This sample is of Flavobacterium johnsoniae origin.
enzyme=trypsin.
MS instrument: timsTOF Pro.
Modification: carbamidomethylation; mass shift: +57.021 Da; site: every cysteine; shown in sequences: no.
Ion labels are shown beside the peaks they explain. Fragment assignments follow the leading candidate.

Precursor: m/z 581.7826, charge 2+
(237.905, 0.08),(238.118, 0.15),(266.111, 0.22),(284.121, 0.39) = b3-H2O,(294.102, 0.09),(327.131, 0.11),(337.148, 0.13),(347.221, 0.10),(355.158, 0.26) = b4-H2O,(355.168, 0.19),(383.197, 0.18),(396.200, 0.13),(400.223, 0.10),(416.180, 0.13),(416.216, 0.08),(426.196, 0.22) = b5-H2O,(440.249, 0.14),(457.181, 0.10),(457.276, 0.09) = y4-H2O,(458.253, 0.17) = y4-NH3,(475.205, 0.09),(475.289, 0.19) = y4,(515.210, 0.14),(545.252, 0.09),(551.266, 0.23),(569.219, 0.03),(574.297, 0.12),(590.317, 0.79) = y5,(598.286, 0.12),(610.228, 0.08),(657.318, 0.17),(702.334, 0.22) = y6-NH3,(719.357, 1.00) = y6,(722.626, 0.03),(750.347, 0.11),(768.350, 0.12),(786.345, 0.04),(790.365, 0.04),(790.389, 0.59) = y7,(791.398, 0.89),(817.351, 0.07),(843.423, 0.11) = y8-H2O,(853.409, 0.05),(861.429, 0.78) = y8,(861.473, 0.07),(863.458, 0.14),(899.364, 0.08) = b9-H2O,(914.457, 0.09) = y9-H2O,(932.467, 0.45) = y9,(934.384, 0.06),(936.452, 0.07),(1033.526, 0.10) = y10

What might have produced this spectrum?
ETAAAEDQTVK (99%)

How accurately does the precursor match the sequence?
Taking 581.7829 as the calculated m/z, the error equals -0.6 ppm.

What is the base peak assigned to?
Ion y6 is the peak at m/z 719.357: the last 6 residues (EDQTVK), charge 1+.